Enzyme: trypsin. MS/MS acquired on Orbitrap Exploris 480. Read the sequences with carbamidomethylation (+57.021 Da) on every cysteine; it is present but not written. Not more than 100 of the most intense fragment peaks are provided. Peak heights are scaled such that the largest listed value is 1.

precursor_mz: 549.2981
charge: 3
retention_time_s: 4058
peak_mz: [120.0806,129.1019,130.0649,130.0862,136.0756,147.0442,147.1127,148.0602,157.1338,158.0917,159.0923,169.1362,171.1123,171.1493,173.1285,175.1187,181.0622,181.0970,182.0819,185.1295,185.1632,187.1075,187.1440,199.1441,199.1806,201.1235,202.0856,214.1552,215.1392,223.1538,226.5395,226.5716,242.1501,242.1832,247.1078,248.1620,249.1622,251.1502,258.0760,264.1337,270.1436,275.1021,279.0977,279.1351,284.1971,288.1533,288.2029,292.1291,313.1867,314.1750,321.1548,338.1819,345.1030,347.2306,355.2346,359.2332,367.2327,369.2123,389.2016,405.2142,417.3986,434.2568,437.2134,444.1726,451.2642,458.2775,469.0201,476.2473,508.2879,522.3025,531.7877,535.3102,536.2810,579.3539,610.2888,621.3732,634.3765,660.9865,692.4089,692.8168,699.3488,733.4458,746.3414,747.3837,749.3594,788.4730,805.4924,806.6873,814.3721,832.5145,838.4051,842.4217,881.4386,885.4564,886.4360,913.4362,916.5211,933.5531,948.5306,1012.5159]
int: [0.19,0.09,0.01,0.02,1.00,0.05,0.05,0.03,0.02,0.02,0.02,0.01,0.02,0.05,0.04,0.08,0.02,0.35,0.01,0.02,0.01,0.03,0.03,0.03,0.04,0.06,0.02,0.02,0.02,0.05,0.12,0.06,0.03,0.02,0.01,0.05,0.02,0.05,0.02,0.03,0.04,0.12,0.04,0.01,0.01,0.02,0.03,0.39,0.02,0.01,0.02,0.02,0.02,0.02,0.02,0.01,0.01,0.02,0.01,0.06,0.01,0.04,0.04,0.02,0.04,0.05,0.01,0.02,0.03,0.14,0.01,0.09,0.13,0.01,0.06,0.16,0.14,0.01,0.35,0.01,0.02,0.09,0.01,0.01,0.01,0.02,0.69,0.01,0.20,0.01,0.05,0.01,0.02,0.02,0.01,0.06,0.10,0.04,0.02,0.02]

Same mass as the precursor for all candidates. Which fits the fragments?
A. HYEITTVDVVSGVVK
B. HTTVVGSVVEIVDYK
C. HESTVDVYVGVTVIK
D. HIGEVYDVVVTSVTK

D

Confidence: confident
What each peak is:
y1-18	129.1019
y1-17	130.0862
imm. Y	136.0756
y1	147.1127
a2	223.1538
y2	248.1620
b2	251.1502
int(VTS-18)	270.1436
int(VTS)	288.1533
y3	347.2306
y7^2	367.2327
int(TSVT)	389.2016
y4	434.2568
b4	437.2134
a5	508.2879
y5	535.3102
b5	536.2810
y6	634.3765
b6	699.3488
y7	733.4458
b7	814.3721
y8	832.5145
b8	913.4362
b9	1012.5159
Apparently also in the isolation window: YQLAVALYR, charge 2, m/z 548.81; its peaks: y1 175.1187, b2 292.1291, y2 338.1819, b3 405.2142, y3 451.2642, b4 476.2473, y4 522.3025, y5 621.3732, y6 692.4089, y7 805.4924, y8 933.5531